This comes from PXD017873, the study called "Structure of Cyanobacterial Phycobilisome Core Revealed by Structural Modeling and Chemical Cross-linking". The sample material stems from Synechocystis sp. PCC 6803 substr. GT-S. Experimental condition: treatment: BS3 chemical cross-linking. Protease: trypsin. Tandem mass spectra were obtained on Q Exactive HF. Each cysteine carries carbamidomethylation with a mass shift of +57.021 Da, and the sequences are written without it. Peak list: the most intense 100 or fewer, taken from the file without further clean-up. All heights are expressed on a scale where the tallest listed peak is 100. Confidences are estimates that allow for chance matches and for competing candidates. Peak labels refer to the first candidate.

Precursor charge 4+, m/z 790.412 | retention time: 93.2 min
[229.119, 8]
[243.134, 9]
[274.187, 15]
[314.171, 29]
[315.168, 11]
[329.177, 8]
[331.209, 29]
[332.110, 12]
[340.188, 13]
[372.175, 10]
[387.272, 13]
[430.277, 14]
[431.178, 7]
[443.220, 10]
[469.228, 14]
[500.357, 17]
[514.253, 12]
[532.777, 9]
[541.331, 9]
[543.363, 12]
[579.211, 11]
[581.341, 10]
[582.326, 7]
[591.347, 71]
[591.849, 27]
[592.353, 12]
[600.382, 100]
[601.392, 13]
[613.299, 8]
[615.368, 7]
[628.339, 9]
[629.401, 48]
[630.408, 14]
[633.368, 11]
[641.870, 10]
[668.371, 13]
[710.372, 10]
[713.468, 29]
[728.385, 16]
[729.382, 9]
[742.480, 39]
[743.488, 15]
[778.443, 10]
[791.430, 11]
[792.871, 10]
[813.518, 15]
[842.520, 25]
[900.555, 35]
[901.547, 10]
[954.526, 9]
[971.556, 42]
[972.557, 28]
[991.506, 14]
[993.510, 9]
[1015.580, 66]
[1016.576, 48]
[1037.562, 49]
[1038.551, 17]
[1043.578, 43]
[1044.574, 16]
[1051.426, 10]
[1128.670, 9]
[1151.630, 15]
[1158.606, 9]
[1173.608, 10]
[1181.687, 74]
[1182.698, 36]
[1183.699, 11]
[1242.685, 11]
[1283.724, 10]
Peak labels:
274.187: y_2 +VR
387.272: y_3 +L
500.357: y_4 +L
629.401: y_5 +E
742.480: y_6 +L
813.518: y_7 +A
900.555: y_8 +S
1015.580: y_9 +D
1128.670: y_10 +L
314.171: b_3 +AEL
443.220: b_4 +E
514.253: b_5 +A
728.385: b_7 +LT
1151.630: b_11
1158.606: y_21-H2O^2+
710.372: b_7-H2O
372.175: int ELE
630.408: y_5 M+1
729.382: b_7 M+1
743.488: y_6 M+1
1016.576: y_9 M+1
Assignment: AELEALTPIVNQANSDSYNLDSALELLVR [99%]
Monoisotopic mass: 3157.6143 Da
Backbone bonds with an ion: 14 of 28
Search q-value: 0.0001
Taxon: Synechocystis sp.
Measured neutral mass: 3157.619 Da
Stretches of unproven order: A1-L3, L6-T7, P8-N11, Q12-N19, V28-R29